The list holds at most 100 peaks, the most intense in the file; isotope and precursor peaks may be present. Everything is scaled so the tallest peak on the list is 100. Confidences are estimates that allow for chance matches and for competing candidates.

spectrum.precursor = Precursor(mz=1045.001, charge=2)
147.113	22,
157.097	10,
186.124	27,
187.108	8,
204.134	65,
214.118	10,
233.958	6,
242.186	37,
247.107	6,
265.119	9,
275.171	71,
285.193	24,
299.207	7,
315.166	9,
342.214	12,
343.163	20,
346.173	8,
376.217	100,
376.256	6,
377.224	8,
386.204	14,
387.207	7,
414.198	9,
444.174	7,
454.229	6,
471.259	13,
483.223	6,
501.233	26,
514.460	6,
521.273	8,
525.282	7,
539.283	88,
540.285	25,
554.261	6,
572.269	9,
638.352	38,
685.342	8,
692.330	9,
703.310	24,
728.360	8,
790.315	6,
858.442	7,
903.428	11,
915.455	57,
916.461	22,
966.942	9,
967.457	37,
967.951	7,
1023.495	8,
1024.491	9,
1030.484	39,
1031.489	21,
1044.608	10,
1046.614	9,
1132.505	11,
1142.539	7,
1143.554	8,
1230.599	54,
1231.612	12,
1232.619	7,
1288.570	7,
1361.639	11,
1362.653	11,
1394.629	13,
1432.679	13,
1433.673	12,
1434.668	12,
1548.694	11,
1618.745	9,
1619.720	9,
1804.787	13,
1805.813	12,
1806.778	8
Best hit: [+43.0058]-LKGEADAMSLDGGYVYTAGK - almost certain, 99%
PTMs: carbamylation on the N-terminus
Chemical formula: C90H141N23O32S
Theoretical neutral mass: 2087.9834 Da
Explained intensity: 72%
Backbone bonds with an ion: 18 of 19
Protein match: Lactotransferrin (LTF, P02788)
Stretches of unproven order: A5-D6
Fragment matches: [(376.217, "y4"), (539.283, "y5"), (275.171, "y3"), (204.134, "y2"), (915.455, "y9"), (1230.599, "y12"), (1030.484, "y10"), (638.352, "y6"), (186.124, "y2-H2O"), (540.285, "y5 iso1"), (285.193, "b2"), (916.461, "y9 iso1"), (147.113, "y1"), (1031.489, "y10 iso1"), (343.163, "int(LDGG)"), (386.204, "int(KGEA)"), (1432.679, "y14"), (471.259, "b4"), (1804.787, "y18"), (342.214, "b3"), (1231.612, "y12 iso1"), (1434.668, "y14 iso2"), (1433.673, "y14 iso1"), (1362.653, "y13 iso1"), (1361.639, "y13"), (157.097, "b1"), (265.119, "int(YT)"), (1618.745, "y16"), (315.166, "int(KGE)"), (521.273, "y5-H2O"), (728.360, "b7"), (187.108, "y2-NH3"), (1143.554, "y11"), (377.224, "y4 iso1"), (858.442, "y8"), (1232.619, "y12 iso2"), (387.207, "int(KGEA) iso1"), (1288.570, "b13"), (247.107, "int(YT-H2O)"), (483.223, "int(GYVY)"), (454.229, "b4-NH3")]

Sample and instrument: Sample organism: Homo sapiens. Conditions of this sample: material: lung tissue; clinical group: lung squamous cell carcinoma tumor; method: label-free LC-MS/MS, Q Exactive, basic reversed-phase fractionation; fraction: bRPLC fraction 02. Fragmentation mode: HCD.